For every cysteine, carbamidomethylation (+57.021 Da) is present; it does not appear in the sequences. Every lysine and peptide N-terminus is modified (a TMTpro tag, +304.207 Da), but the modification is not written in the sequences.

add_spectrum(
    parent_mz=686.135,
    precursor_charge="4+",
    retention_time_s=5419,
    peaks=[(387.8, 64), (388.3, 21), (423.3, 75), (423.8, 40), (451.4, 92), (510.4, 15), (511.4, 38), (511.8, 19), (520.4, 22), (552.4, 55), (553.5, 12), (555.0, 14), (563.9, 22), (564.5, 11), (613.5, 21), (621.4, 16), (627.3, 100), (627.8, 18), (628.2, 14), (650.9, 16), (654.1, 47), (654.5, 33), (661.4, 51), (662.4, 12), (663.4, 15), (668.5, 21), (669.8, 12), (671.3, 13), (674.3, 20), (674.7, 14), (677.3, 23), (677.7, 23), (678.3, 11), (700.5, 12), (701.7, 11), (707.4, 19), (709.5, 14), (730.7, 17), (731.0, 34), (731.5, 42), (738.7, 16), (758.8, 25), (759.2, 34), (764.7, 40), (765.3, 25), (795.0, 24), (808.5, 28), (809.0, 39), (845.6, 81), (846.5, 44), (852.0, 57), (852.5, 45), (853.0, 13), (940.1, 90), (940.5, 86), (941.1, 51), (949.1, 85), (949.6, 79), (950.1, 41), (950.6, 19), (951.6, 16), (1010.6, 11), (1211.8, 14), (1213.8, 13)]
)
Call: EINLAPDSSSVVVSGLM[Oxidation]VATK [0.90]
Chemical formula: C107[13C]14H207N25[15N]4O39S
Calculated monoisotopic mass: 2740.5178 Da
Bond coverage: 9 of 20
Protein match: Fibronectin (FN1, P02751)
Protein's organism: Homo sapiens
Neutral mass: 2740.511 Da
Residues whose order the peaks leave open: E1-N3, L4-A5, P6-V11, G15-M17, V18-A19
Peak assignments:
y1 451.4
y2 552.4
y9^2 613.5
y16^2 949.1
b3 661.4
b5 845.6
b11^2 709.5
b12^2 759.2
b13^2 808.5
b14^2 852.0
b17^2 1010.6
b10-18^2 650.9
b11-18^2 700.5
y2 iso1 553.5
b3 iso1 662.4
b5 iso1 846.5

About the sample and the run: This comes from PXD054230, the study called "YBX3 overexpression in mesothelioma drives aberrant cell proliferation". Organism of origin: Homo sapiens. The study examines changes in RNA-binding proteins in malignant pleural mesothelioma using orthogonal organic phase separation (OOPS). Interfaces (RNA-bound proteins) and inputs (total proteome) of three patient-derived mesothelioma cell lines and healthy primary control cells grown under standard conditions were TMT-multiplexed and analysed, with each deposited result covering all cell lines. The sample: material: cultured cells; extract: OOPS interface (RNA-bound proteins); mixed conditions: mesothelioma patient-derived cell lines 7T, 8T, 13T and healthy primary control cells. Peptides were produced with trypsin as the protease. These are CID spectra acquired on Orbitrap Fusion Lumos. Expect fragment mass errors of up to 0.5 m/z.